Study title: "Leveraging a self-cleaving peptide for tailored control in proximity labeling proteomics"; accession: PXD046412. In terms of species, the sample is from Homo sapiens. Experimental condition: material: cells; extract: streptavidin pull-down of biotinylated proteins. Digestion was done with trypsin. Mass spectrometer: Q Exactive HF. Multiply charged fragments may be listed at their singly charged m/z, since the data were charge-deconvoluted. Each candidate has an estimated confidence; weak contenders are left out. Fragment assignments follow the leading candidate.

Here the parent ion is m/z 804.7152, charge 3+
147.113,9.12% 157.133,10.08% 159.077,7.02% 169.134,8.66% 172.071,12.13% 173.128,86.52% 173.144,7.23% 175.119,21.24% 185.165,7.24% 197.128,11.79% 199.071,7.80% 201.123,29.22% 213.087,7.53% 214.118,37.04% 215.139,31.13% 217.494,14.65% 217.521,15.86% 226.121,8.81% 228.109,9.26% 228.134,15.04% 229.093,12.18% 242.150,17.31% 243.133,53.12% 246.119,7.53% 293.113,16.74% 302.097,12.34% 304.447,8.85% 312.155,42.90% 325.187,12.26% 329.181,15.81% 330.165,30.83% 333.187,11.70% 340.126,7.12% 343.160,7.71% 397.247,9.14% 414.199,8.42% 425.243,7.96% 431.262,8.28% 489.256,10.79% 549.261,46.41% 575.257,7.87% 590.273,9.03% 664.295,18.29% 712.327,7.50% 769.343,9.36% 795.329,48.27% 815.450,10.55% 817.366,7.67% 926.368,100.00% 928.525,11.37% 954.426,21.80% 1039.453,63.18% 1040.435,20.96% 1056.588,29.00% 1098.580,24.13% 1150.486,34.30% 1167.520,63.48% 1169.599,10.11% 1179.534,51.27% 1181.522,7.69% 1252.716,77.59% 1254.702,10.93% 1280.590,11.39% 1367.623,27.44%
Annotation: 147.11 y1 +K, 712.33 y6, 769.34 y7 +G, 954.43 y9 +GQ, 1179.53 y11 +PQ, 590.27 y11++, 201.12 b2 +SI, 173.13 a2
Best candidate: SIDDAYEVLNLPQGQGPHDESK
Probability correct: 90%
Alternative assignments: n/a
Calculated mass: 2411.1241 Da
Precursor mass error: -0.1 ppm
Bond coverage: 6 of 21
Taxon: Homo sapiens
Measured neutral mass: 2411.124 Da
Termini: one end was not made by the enzyme
Residues the ladder does not order: S1-I2, D3-L11, P12-Q13, G14-Q15, P17-S21